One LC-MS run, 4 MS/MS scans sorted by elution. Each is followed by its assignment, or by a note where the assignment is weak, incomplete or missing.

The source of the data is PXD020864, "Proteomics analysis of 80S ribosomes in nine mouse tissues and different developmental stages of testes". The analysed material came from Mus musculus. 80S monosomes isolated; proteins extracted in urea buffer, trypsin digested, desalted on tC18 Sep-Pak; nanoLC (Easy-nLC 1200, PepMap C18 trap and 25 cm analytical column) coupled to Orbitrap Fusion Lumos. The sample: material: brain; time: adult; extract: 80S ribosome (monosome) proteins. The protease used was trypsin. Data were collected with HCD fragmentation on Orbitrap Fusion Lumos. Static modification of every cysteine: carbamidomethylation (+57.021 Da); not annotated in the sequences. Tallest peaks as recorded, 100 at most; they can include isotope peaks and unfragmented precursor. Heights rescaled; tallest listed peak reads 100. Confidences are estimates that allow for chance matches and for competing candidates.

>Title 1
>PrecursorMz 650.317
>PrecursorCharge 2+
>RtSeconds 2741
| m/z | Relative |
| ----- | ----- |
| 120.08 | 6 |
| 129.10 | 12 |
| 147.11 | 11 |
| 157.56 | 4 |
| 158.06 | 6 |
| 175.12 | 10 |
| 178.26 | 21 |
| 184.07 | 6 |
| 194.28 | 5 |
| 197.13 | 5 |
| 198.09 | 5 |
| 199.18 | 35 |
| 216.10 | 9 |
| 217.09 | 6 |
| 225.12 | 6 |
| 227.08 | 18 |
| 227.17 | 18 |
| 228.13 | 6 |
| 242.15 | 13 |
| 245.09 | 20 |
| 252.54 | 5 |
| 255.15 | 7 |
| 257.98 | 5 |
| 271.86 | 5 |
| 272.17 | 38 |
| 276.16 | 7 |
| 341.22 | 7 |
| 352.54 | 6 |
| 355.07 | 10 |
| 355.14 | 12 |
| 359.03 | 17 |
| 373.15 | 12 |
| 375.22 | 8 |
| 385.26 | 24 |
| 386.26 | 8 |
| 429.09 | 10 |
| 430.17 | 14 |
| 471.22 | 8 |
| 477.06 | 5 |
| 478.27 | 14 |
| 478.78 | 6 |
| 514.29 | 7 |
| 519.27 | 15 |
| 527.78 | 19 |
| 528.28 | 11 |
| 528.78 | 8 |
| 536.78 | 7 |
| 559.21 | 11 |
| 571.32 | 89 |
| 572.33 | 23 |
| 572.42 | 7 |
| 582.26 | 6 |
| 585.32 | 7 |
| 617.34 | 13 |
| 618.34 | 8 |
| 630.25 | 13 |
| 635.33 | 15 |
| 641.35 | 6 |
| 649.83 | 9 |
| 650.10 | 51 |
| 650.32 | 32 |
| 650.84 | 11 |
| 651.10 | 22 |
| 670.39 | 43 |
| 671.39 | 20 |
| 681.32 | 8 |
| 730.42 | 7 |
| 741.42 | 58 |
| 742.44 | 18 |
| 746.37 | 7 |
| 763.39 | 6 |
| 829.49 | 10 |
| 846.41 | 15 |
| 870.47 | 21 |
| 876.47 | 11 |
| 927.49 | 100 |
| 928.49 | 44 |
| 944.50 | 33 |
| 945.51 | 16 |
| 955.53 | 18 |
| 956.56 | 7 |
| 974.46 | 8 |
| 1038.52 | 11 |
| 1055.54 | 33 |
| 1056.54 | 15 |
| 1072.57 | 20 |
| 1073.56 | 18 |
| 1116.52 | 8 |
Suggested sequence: [+43.0058]-GGSQGEAVGELPR (0.90)
Mods: carbamylation on the N-terminus | Cleavages seen: 10 of 12 | Taxon: Mus musculus
Matched peaks:
m/z 158.06: b(2)
m/z 175.12: y(1)
m/z 198.09: SQ-18 internal
m/z 216.10: SQ internal
m/z 217.09: a(3)
m/z 227.08: b(3)-18
m/z 228.13: AVG internal
m/z 245.09: b(3)
m/z 255.15: y(2)-17
m/z 272.17: y(2)
m/z 355.14: b(4)-18
m/z 373.15: b(4)
m/z 385.26: y(3)
m/z 386.26: y(3) isotope
m/z 430.17: b(5)
m/z 519.27: y(10)-18^2
m/z 559.21: b(6)
m/z 571.32: y(5)
m/z 630.25: b(7)
m/z 650.32: prec^2
m/z 670.39: y(6)
m/z 671.39: y(6) isotope
m/z 741.42: y(7)
m/z 870.47: y(8)
m/z 927.49: y(9)
m/z 928.49: y(9) isotope
m/z 1038.52: y(10)-17
m/z 1055.54: y(10)
m/z 1056.54: y(10) isotope

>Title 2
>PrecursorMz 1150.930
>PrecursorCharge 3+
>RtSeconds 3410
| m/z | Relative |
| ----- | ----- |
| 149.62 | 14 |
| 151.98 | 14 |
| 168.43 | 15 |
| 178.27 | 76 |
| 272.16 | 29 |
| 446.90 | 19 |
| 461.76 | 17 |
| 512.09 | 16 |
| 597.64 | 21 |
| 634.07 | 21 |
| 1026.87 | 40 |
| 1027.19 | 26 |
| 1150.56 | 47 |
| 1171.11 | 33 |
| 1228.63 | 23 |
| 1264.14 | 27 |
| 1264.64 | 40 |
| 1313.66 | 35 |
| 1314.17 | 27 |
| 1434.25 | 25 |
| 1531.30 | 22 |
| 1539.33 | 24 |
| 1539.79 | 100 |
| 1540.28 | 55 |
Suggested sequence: TVATPLNQVAN[+0.9840]PNSAIFGGARPREEVVQKEQE (0.50)
Matched peaks:
m/z 272.16: b(3)
m/z 1171.11: y(21)^2
m/z 1228.63: y(22)^2
m/z 1264.14: y(23)^2
m/z 1264.64: y(23)^2 isotope
m/z 1313.66: y(24)^2
m/z 1531.30: y(28)-17^2
m/z 1539.79: y(28)^2
m/z 1540.28: y(28)^2 isotope

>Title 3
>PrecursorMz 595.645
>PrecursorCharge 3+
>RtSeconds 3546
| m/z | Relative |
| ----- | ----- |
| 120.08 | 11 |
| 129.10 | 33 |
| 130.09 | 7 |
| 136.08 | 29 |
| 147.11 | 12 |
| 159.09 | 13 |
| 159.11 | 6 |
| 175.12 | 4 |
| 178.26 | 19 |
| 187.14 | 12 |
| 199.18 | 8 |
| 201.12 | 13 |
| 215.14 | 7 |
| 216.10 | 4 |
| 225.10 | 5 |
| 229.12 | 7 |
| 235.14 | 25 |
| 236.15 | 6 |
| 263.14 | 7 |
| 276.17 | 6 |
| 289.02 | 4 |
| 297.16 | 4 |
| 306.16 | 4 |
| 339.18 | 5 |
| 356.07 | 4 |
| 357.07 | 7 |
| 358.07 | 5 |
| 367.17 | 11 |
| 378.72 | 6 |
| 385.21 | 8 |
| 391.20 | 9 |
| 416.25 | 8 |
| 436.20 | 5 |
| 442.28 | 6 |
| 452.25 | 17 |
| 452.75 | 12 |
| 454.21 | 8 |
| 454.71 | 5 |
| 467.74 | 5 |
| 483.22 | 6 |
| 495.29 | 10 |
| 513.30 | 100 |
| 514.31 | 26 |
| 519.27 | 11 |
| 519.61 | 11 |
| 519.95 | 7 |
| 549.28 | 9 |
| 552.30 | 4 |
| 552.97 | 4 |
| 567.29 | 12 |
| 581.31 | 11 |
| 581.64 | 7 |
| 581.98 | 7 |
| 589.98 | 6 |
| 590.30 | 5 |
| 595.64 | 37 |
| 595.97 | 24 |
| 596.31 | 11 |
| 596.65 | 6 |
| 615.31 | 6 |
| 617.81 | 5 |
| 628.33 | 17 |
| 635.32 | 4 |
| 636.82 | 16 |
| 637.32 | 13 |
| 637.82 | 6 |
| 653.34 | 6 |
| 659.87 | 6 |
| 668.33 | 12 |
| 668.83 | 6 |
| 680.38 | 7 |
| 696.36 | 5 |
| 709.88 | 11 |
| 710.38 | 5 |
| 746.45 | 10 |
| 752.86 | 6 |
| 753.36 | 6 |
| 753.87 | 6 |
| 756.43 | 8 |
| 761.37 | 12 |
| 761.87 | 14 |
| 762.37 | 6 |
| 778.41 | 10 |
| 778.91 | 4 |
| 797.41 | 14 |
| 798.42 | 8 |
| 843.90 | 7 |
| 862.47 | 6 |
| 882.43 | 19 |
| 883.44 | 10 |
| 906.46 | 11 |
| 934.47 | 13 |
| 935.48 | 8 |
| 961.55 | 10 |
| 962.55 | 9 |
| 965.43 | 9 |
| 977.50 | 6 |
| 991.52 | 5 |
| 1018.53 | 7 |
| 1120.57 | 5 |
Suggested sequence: [+43.0058]-SVHSLISDFKDPPTAK (0.85)
Mods: carbamylation on the N-terminus | Cleavages seen: 13 of 15 | Taxon: Mus musculus
Matched peaks:
m/z 120.08: immonium F
m/z 129.10: y(1)-18
m/z 130.09: y(1)-17
m/z 147.11: y(1)
m/z 201.12: y(2)-17
m/z 225.10: HS internal
m/z 276.17: FK internal
m/z 306.16: y(6)-17^2
m/z 339.18: a(3)
m/z 367.17: b(3)
m/z 378.72: y(7)^2
m/z 391.20: DFK internal
m/z 416.25: y(4)
m/z 436.20: b(4)-18
m/z 452.25: y(8)^2
m/z 452.75: y(8)^2 isotope
m/z 454.21: b(4)
m/z 495.29: y(5)-18
m/z 513.30: y(5)
m/z 514.31: y(5) isotope
m/z 519.27: y(14)^3
m/z 519.61: y(14)^3 isotope
m/z 519.95: y(14)^3 2nd isotope
m/z 549.28: b(5)-18
m/z 552.30: y(15)^3
m/z 567.29: b(5)
m/z 589.98: prec-17^3
m/z 595.64: prec^3
m/z 595.97: prec^3 isotope
m/z 596.31: prec^3 2nd isotope
m/z 628.33: y(6)
m/z 636.82: b(11)^2
m/z 637.32: b(11)^2 isotope
m/z 637.82: b(11)^2 2nd isotope
m/z 680.38: b(6)
m/z 709.88: y(13)^2
m/z 710.38: y(13)^2 isotope
m/z 756.43: y(7)
m/z 778.41: y(14)^2
m/z 778.91: y(14)^2 isotope
m/z 882.43: b(8)
m/z 883.44: b(8) isotope
m/z 1018.53: y(9)

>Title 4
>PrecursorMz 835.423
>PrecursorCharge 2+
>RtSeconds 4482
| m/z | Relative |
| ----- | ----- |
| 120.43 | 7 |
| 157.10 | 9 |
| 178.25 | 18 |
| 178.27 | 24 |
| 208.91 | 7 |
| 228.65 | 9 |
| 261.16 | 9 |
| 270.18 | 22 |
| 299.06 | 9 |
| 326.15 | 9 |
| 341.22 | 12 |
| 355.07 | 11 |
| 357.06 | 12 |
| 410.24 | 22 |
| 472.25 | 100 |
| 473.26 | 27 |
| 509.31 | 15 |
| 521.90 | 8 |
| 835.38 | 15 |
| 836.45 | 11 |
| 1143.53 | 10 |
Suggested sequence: [+43.0058]-LIASVADDEAAVPNNK (0.40)
Matched peaks:
m/z 157.10: b(1)
m/z 261.16: y(2)
m/z 270.18: b(2)
m/z 326.15: PNN internal
m/z 341.22: b(3)
m/z 410.24: b(4)-18
m/z 472.25: y(4)
m/z 473.26: y(4) isotope
m/z 509.31: b(5)-18
m/z 1143.53: y(11)